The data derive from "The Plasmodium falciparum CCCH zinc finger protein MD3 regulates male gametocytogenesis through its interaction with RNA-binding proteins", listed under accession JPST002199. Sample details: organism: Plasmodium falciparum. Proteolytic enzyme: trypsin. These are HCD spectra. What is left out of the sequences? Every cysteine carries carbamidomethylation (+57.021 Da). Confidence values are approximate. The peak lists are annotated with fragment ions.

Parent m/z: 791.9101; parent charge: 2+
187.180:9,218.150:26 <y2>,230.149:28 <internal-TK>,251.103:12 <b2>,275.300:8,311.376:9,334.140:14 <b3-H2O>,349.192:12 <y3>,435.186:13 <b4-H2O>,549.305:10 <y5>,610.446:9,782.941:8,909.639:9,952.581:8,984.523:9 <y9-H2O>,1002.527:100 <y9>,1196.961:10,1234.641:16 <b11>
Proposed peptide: YSTTKPLNESLMAK
Match probability: 0.90
Modified residues: none
Error: -1.0 ppm
Explained intensity: 77%
Backbone bonds with an ion: 5 of 13
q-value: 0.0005
Residues whose order the peaks leave open: Y1-S2, T3-K5, P6-E9, S10-L11, A13-K14